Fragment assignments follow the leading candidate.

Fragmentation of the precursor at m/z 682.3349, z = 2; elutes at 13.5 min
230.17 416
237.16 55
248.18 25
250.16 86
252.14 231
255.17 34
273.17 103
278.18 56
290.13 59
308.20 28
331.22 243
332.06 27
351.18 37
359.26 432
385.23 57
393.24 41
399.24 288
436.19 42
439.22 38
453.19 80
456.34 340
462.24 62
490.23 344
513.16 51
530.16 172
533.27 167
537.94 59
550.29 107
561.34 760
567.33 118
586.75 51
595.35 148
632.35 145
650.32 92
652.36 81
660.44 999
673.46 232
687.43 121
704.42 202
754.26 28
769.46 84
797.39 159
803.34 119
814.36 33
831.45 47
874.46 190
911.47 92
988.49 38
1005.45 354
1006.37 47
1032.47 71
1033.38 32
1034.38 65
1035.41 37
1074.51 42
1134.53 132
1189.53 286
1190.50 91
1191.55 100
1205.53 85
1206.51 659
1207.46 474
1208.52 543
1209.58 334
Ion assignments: 273.17 -> y2-NH3; 290.13 -> y2; 331.22 -> a1; 359.26 -> b1; 393.24 -> y6-H2O^2; 399.24 -> b5^2; 436.19 -> y3-NH3; 453.19 -> y3; 456.34 -> b6^2; 462.24 -> a2; 490.23 -> b2; 533.27 -> a3; 550.29 -> y4-NH3; 561.34 -> b3; 567.33 -> y4; 595.35 -> b8^2; 632.35 -> a4; 660.44 -> b4; 673.46 -> prec-H2O^2; 704.42 -> y5; 769.46 -> a5; 797.39 -> b5; 803.34 -> y6; 874.46 -> y7; 911.47 -> b6; 988.49 -> y8-NH3; 1005.45 -> y8; 1006.37 -> y8 M+1; 1074.51 -> b7; 1189.53 -> b8; 1190.50 -> b8 M+1
Candidates, best first: {"(+229.16)-EMAVHNYDR": 0.99}
Monoisotopic mass: 1362.6553 Da
Precursor mass error: -0.1 ppm
Share of listed intensity explained: 60%
Bond coverage: 8 of 8
Protein's organism: Mus musculus
Stretches of unproven order: none

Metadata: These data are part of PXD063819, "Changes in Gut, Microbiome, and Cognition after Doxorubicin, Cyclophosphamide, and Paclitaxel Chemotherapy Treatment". The analysed material came from Mus musculus. Digestion protease: trypsin. Spectra were acquired on Orbitrap Eclipse. Expect fragment mass errors of up to 0.5 m/z.